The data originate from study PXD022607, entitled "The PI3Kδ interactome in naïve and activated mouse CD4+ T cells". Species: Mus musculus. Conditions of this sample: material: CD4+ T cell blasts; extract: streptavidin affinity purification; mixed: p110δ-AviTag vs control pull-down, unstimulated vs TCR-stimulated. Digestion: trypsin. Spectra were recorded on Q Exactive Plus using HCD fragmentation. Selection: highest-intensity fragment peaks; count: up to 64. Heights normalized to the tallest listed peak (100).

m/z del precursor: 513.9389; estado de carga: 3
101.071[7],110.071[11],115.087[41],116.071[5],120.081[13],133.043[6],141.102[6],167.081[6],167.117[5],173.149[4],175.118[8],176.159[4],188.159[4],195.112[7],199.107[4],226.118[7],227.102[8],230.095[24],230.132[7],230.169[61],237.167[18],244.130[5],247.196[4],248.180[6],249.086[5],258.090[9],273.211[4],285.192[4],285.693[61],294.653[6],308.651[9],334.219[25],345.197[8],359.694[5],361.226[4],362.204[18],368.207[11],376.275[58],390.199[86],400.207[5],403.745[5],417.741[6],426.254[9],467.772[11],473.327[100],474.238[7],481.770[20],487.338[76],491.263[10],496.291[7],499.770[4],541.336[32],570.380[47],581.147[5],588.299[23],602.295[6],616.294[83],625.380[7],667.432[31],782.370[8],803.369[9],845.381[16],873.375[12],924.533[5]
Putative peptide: (+229.16)-C(+57.02)PEPC(+57.02)PPPK(+229.16)
P(correct): 99%
Lower-ranked matches: none close
Modifications: a TMT 6/10/11-plex tag on the N-terminus, carbamidomethylation on C1, carbamidomethylation on C5 and a TMT 6/10/11-plex tag on K9
Formula: C62[13C]8H112N14[15N]2O18S2
Monoisotopic mass: 1538.7991 Da
Bond coverage: 6 of 8
Stretches of unproven order: P2-E3, P4-C5
Ion assignments:
101.071[7] n/a,110.071[11] n/a,115.087[41] n/a,116.071[5] n/a,120.081[13] n/a,133.043[6] C(cam) immonium,141.102[6] n/a,167.081[6] n/a,167.117[5] int(PP-28),173.149[4] n/a,175.118[8] n/a,176.159[4] n/a,188.159[4] n/a,195.112[7] int(PP),199.107[4] int(PE-28),226.118[7] n/a,227.102[8] int(PE),230.095[24] int(PC(+57.02)-28),230.132[7] n/a,230.169[61] cleaved tag,237.167[18] y2^2,244.130[5] n/a,247.196[4] n/a,248.180[6] n/a,249.086[5] n/a,258.090[9] int(PC(+57.02)),273.211[4] n/a,285.192[4] n/a,285.693[61] y3^2,294.653[6] n/a,308.651[9] n/a,334.219[25] y4^2,345.197[8] n/a,359.694[5] n/a,361.226[4] n/a,362.204[18] a1,368.207[11] n/a,376.275[58] y1,390.199[86] b1,400.207[5] n/a,403.745[5] n/a,417.741[6] n/a,426.254[9] n/a,467.772[11] n/a,473.327[100] y2,474.238[7] n/a,481.770[20] n/a,487.338[76] n/a,491.263[10] n/a,496.291[7] n/a,499.770[4] n/a,541.336[32] n/a,570.380[47] y3,581.147[5] n/a,588.299[23] a3,602.295[6] n/a,616.294[83] b3,625.380[7] n/a,667.432[31] y4,782.370[8] n/a,803.369[9] n/a,845.381[16] a5,873.375[12] b5,924.533[5] n/a